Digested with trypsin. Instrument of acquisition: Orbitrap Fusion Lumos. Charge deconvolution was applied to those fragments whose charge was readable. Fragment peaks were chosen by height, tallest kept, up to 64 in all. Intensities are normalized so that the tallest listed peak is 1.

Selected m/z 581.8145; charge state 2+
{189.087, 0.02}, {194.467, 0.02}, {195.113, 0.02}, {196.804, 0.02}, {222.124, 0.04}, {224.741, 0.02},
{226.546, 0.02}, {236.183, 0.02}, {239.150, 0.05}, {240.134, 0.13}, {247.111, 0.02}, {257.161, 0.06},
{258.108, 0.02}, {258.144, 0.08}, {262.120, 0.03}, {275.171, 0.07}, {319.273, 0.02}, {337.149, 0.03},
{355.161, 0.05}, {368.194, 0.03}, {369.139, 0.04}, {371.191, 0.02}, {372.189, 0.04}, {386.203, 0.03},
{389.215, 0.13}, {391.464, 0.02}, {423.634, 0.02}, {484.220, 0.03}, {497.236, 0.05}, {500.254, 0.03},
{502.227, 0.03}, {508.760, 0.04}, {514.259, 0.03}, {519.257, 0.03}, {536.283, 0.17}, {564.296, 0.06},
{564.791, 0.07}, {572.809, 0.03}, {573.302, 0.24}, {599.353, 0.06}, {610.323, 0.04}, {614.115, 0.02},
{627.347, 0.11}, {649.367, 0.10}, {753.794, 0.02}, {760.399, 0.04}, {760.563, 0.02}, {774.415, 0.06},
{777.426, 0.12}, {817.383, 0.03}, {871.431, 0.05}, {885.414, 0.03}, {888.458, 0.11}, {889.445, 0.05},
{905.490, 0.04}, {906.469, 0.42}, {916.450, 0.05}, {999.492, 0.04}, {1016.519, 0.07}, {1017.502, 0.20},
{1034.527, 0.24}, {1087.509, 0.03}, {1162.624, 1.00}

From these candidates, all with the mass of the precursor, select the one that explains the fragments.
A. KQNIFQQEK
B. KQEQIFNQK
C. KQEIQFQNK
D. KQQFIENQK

Candidate B: KQEQIFNQK.

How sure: high
Fragment matches: y2 275.171 | y3 389.215 | y4 536.283 | y5 649.367 | y6 777.426 | y7 906.469 | y8 1034.527 | b2 257.161 | b3 386.203 | b4 514.259 | b5 627.347 | b6 774.415 | b7 888.458 | b8 1016.519 | b8++ 508.760 | y2-NH3 258.144 | y3-NH3 372.189 | y4-NH3 519.257 | y6-NH3 760.399 | y7-NH3 889.445 | y8-NH3 1017.502 | b2-H2O 239.150 | b2-NH3 240.134 | b3-H2O 368.194 | b4-NH3 497.236 | b5-NH3 610.323 | b7-NH3 871.431 | b8-NH3 999.492 | a5 599.353 | precursor-H2O++ 572.809 | precursor-NH3++ 573.302 | precursor 1162.624 | int QE 258.108 | int FN 262.120 | int EQI 371.191